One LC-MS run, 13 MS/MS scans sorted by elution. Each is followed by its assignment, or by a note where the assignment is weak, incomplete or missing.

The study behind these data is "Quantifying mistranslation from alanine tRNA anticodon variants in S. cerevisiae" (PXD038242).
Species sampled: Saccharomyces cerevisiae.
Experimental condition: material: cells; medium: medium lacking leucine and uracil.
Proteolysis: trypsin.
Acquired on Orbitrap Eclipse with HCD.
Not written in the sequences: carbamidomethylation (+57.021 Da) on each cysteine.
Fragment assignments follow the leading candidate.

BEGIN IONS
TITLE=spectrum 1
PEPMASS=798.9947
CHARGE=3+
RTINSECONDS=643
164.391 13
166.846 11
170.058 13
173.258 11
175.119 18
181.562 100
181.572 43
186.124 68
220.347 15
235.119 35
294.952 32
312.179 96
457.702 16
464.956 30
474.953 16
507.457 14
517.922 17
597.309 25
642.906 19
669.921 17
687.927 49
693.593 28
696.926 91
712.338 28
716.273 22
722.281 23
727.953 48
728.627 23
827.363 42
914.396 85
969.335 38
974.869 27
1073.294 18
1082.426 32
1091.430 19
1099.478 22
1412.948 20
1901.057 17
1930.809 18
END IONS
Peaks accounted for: 175.119 is y1+, 312.179 is y2+, 597.309 is y4+, 712.338 is y5+, 827.363 is y6+, 914.396 is y7+, 457.702 is y7++, 1099.478 is y9+, 1091.430 is y19++, 727.953 is y19+++, 1082.426 is y19-H2O++, 186.124 is a2+
Peptide candidates:
* NVPHGCEGSEDNGQSDDK(+42.01)DHR | fairly confident
PTMs: acetylation on K18
Calculated monoisotopic mass: 2393.9527 Da
Intensity explained: 40%

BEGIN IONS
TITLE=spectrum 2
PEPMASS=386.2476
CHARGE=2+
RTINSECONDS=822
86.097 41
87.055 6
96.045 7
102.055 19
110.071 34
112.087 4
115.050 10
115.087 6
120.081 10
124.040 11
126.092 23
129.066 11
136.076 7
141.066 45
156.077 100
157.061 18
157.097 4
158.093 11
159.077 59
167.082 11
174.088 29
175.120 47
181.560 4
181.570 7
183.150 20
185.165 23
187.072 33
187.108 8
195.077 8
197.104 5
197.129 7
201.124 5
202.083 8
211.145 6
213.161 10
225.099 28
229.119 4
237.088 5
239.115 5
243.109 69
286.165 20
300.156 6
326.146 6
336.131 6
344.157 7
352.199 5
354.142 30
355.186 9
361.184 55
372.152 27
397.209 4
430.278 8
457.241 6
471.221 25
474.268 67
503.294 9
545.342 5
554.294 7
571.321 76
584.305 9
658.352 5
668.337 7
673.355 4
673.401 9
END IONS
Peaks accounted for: -
Peptide candidates: no confident match

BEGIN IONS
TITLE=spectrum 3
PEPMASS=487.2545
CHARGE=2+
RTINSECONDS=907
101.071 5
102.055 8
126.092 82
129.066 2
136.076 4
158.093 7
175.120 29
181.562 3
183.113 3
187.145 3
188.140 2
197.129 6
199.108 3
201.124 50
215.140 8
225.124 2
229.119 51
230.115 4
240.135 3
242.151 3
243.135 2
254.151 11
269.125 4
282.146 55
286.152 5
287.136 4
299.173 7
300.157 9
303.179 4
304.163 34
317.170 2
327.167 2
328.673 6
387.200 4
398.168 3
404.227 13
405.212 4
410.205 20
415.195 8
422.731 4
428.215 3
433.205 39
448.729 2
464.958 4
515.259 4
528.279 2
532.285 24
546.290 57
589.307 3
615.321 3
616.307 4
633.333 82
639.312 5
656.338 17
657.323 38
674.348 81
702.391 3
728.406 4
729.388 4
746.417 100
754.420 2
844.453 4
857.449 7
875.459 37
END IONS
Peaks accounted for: 175.120 is y1+, 304.163 is y2+, 433.205 is y3+, 546.290 is y4+, 674.348 is y5+, 844.453 is y6+, 422.731 is y6++, 300.157 is b2+, 428.215 is b3+, 158.093 is y1-NH3+, 286.152 is y2-H2O+, 287.136 is y2-NH3+, 415.195 is y3-H2O+, 528.279 is y4-H2O+, 656.338 is y5-H2O+, 657.323 is y5-NH3+, 328.673 is y5-H2O++, 282.146 is b2-H2O+, 410.205 is b3-H2O+, 102.055 is a1+, 215.140 is internal LE-CO, 225.124 is internal LE-H2O, 242.151 is internal QL, 243.135 is internal LE, 299.173 is internal K(+42.01)Q, 101.071 is imm(Q), 126.092 is imm(K(ac)-NH3)
Peptide candidates:
* EK(+42.01)QLEER | confident
PTMs: acetylation on K2
Calculated monoisotopic mass: 972.4876 Da
Intensity explained: 53%
Probably mixed in: VEITQTQR (2+), giving 229.119 is b2+, 303.179 is y2+, 404.227 is y3+, 532.285 is y4+, 633.333 is y5+, 746.417 is y6+, 875.459 is y7+

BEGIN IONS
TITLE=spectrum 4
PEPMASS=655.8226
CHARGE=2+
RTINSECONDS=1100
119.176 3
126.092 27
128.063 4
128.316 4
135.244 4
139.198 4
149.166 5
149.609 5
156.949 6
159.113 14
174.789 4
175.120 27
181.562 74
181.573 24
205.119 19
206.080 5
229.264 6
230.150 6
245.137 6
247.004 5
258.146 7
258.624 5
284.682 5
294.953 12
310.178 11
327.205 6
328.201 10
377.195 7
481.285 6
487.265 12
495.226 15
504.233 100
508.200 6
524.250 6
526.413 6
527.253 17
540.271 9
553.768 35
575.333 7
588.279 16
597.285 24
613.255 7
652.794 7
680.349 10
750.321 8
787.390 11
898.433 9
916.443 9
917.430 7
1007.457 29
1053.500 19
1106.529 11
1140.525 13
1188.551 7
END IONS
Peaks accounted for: 205.119 is y2+, 787.390 is y7+, 916.443 is y8+, 1053.500 is y9+, 527.253 is y9++, 1140.525 is y10+, 258.146 is b2+, 524.250 is b4+, 680.349 is b5+, 1007.457 is b8+, 504.233 is b8++, 1106.529 is b9+, 553.768 is b9++, 597.285 is b10++, 898.433 is y8-H2O+, 377.195 is b3-H2O+, 495.226 is b8-H2O++, 588.279 is b10-H2O++, 230.150 is a2+, 126.092 is imm(K(ac)-NH3)
Peptide candidates:
* K(+42.01)SHERPDDVSV | fairly confident
* (+42.01)-KSHERPDDVSV | doubtful
The site of the modification is ambiguous.
PTMs: acetylation on K1
Calculated monoisotopic mass: 1309.6262 Da
Intensity explained: 54%

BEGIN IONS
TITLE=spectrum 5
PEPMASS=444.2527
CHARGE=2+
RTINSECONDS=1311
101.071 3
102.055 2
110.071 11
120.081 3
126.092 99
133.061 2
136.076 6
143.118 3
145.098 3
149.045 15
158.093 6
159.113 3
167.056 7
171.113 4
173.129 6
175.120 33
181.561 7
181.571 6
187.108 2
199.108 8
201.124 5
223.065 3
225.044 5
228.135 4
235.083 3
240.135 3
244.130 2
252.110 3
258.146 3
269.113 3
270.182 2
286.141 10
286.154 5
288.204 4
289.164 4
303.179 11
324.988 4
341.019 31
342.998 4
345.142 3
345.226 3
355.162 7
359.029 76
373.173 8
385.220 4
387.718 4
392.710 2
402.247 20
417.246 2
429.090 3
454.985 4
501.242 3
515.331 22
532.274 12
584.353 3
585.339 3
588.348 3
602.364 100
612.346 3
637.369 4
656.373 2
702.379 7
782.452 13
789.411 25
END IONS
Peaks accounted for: 175.120 is y1+, 303.179 is y2+, 402.247 is y3+, 515.331 is y4+, 602.364 is y5+, 286.141 is b2+, 373.173 is b3+, 158.093 is y1-NH3+, 286.154 is y2-NH3+, 385.220 is y3-NH3+, 584.353 is y5-H2O+, 585.339 is y5-NH3+, 269.113 is b2-NH3+, 355.162 is b3-H2O+, 258.146 is a2+, 101.071 is imm(Q), 126.092 is imm(K(ac)-NH3), 143.118 is imm(K(ac))
Peptide candidates:
* DK(+42.01)SLVQR | fairly confident
PTMs: acetylation on K2
Calculated monoisotopic mass: 886.4872 Da
Intensity explained: 51%

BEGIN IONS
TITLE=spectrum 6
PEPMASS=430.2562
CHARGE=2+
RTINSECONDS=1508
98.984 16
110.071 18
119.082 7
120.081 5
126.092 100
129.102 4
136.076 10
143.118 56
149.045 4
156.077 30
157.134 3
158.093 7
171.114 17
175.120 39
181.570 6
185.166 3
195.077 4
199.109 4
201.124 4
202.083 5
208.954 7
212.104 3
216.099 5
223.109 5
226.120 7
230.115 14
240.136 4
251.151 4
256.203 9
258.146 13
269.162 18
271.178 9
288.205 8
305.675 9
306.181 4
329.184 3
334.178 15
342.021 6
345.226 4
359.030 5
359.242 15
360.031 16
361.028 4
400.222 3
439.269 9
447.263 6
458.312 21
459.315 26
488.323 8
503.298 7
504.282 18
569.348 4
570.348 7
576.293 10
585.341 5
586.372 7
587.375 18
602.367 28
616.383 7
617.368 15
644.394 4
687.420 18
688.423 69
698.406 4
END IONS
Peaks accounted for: 175.120 is y1+, 288.205 is y2+, 488.323 is y4+, 602.367 is y5+, 258.146 is b2+, 230.115 is b4++, 158.093 is y1-NH3+, 271.178 is y2-NH3+, 585.341 is y5-NH3+, 240.136 is b2-H2O+, 126.092 is imm(K(ac)-NH3), 143.118 is imm(K(ac))
Peptide candidates:
* SK(+42.01)NSILR | fairly confident
PTMs: acetylation on K2
Calculated monoisotopic mass: 858.4923 Da
Intensity explained: 35%
Probably mixed in: AVTQVAIR (2+), giving 171.114 is b2+, 359.242 is y3+, 400.222 is b4+, 458.312 is y4+, 586.372 is y5+, 687.420 is y6+

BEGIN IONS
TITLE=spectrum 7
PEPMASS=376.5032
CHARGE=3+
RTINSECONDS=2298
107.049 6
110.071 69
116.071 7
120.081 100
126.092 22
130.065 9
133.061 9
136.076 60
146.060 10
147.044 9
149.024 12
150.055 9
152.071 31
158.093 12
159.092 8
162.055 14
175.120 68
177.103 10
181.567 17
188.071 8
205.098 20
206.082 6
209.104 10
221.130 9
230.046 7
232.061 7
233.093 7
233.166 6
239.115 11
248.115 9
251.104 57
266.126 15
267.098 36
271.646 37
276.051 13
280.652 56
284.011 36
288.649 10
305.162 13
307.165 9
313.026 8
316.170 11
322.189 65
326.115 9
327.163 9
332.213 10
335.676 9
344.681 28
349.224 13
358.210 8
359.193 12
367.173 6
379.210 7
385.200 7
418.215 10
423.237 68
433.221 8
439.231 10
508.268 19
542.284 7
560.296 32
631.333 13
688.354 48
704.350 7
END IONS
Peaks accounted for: -
Peptide candidates: no confident match

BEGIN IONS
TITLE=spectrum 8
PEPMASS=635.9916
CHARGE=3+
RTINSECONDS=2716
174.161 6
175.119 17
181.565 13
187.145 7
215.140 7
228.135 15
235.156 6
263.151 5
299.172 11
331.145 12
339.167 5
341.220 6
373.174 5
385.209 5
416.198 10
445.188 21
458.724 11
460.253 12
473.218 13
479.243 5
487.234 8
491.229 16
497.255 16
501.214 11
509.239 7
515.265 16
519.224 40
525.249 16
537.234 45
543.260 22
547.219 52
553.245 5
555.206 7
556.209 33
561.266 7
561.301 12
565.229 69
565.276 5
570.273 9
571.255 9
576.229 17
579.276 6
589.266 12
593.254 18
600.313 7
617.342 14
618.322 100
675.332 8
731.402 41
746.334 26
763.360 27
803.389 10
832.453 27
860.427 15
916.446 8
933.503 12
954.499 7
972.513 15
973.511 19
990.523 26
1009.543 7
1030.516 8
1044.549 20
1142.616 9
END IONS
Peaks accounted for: -
Peptide candidates: unknown

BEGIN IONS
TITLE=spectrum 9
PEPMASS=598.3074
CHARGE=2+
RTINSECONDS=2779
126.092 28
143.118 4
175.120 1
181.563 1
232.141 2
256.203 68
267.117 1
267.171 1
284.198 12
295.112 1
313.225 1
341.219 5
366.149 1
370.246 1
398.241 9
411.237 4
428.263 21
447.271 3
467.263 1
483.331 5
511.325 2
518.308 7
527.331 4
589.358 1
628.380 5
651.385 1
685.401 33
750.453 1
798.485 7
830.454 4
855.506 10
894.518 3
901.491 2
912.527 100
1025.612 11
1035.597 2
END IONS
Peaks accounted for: 175.120 is y1+, 830.454 is y6+, 901.491 is y7+, 295.112 is b2+, 366.149 is b3+, 267.117 is a2+, 126.092 is imm(K(ac)-NH3), 143.118 is imm(K(ac))
Peptide candidates:
* M(+15.99)FAPTK(+42.01)TWR | fairly confident
PTMs: oxidation on M1 and acetylation on K6
Calculated monoisotopic mass: 1194.5856 Da
Intensity explained: 12%

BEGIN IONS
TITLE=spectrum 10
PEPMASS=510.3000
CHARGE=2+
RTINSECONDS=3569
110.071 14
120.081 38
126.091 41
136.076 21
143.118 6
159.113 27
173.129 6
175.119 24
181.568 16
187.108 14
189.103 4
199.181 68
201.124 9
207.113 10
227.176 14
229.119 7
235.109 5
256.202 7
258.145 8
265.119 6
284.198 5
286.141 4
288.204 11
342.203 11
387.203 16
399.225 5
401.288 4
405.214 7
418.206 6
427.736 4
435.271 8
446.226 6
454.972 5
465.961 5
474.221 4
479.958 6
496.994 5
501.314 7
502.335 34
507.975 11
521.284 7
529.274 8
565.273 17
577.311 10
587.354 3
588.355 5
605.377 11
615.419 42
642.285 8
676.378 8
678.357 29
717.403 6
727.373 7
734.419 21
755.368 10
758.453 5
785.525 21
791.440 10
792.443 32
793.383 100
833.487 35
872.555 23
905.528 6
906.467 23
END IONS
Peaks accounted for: 175.119 is y1+, 288.204 is y2+, 435.271 is y3+, 605.377 is y4+, 734.419 is y5+, 833.487 is y6+, 187.108 is b2+, 588.355 is y4-NH3+, 159.113 is a2+, 399.225 is internal VEK(+42.01), 120.081 is imm(F), 126.091 is imm(K(ac)-NH3), 143.118 is imm(K(ac))
Peptide candidates:
* SVVEK(+42.01)FLR | fairly confident
PTMs: acetylation on K5
Calculated monoisotopic mass: 1018.5811 Da
Intensity explained: 26%
Probably mixed in: IIDLFNER (2+), giving 227.176 is b2+, 342.203 is b3+, 418.206 is y3+, 565.273 is y4+, 678.357 is y5+, 793.383 is y6+, 906.467 is y7+

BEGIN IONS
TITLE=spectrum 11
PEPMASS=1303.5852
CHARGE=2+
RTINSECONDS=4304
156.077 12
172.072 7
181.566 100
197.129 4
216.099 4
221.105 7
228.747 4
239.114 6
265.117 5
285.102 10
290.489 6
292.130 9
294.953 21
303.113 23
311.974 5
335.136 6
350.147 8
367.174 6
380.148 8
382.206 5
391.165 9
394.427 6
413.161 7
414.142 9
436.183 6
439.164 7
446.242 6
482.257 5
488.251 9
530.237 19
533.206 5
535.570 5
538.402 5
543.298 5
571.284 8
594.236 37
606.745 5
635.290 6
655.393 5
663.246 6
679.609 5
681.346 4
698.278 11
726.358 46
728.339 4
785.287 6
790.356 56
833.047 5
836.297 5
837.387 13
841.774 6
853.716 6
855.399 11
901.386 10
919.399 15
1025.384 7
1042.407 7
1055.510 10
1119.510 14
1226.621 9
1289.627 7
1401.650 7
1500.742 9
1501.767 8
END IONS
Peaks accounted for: -
Peptide candidates: no confident match

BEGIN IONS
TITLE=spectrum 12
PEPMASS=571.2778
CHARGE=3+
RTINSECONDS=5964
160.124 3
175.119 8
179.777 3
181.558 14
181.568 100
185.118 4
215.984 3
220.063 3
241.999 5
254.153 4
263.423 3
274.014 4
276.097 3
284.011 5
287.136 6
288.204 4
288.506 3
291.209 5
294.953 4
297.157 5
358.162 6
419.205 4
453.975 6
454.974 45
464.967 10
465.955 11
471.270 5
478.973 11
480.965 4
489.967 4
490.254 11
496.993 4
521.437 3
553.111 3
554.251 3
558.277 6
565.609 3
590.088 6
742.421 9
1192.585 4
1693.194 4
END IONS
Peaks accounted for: -
Peptide candidates: unknown

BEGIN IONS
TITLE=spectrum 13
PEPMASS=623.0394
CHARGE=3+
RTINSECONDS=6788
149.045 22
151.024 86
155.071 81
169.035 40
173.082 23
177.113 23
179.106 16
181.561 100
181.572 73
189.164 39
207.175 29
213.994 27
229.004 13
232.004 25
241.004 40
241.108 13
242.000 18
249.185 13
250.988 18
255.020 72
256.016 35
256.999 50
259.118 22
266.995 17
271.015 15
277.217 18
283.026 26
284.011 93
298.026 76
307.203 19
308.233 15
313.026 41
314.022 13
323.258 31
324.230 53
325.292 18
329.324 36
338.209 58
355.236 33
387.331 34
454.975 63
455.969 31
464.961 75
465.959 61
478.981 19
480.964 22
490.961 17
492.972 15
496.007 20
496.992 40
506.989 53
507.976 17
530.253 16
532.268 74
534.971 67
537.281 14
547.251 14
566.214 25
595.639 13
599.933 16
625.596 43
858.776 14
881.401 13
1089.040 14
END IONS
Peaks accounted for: -
Peptide candidates: unidentified